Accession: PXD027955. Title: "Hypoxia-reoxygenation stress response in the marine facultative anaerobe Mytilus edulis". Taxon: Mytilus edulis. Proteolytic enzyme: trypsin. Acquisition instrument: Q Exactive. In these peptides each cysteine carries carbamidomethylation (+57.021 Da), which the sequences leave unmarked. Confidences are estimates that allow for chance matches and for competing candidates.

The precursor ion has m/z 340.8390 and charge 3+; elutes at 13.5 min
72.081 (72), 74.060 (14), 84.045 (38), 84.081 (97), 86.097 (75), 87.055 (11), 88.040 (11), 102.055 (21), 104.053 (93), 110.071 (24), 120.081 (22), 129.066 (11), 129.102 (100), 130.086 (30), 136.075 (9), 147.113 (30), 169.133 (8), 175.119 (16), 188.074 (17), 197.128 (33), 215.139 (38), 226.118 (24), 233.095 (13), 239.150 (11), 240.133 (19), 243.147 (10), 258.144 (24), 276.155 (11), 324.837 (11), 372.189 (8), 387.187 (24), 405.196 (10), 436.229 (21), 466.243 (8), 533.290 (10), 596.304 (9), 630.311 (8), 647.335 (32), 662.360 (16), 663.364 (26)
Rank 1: MEINKEEK (99%)
PTMs: none
Molecular formula: C42H73N11O16S
Monoisotopic mass: 1019.4957 Da
Share of listed intensity explained: 63%
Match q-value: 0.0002
Protein match: Inorganic pyrophosphatase (MEDL_43869, A0A8S3TC42)
Taxon: Mytilus edulis
Precursor neutral mass: 1019.495 Da
Stretches of unproven order: M1-I3
Fragment assignments:
129.102,y1-H2O
84.081,immonium K-NH3
104.053,immonium M
86.097,immonium L/I
84.045,immonium E-H2O
647.335,y5
130.086,y1-NH3
147.113,y1
387.187,y3-H2O
258.144,y2-H2O
436.229,y7-H2O²⁺
102.055,immonium E
74.060,y1²⁺
233.095,a2
87.055,immonium N
276.155,y2
533.290,y4
405.196,y3
372.189,internal NKE
630.311,y5-NH3